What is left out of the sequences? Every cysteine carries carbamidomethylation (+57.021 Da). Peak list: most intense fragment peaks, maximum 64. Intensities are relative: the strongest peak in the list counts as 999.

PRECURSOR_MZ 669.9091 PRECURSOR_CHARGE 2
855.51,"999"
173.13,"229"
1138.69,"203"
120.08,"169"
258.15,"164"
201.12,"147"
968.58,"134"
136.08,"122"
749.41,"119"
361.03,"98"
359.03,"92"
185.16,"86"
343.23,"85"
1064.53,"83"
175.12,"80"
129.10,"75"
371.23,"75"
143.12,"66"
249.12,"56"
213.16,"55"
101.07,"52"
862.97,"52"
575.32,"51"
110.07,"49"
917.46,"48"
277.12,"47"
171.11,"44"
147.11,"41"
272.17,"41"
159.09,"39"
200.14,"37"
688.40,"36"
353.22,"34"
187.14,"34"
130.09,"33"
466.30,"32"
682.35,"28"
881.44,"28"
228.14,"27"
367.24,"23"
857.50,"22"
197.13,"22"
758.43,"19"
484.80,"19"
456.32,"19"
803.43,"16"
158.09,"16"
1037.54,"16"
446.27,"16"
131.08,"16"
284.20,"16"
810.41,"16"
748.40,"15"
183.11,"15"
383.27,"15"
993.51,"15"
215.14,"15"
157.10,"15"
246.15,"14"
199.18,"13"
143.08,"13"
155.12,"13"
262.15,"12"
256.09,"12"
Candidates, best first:
1. TVGLLPAQLALSR (99%)
Modified residues: none; Theoretical neutral mass: 1337.8031 Da; Explained intensity: 59%; Bonds covered: 7 of 12; Source protein: Uncharacterized protein (Tb07.13M20.420, Q57YA9); Position in protein: 15-27; Precursor neutral mass: 1337.804 Da
Peaks accounted for:
- imm Q, 101.07
- int(VG-CO), 129.10
- int(GL-CO), 143.12
- int(VG), 157.10
- y1-NH3, 158.09
- int(GL), 171.11
- a2, 173.13
- y1, 175.12
- b2-H2O, 183.11
- b2, 201.12
- b3, 258.15
- y2, 262.15
- int(GLL), 284.20
- a4, 343.23
- b4-H2O, 353.22
- b4, 371.23
- int(VGLL), 383.27
- y4, 446.27
- b5-H2O, 466.30
- y9²⁺, 484.80
- y8, 855.51
- y9, 968.58
- y11, 1138.69

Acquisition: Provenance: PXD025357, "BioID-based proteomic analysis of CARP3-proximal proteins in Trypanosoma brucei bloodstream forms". Derived from Trypanosoma brucei. Experimental condition: material: cells; time: bloodstream form. Enzymatic digestion was performed using trypsin. MS instrument: Q Exactive. The software merged each recognised isotope cluster into one peak at charge 1.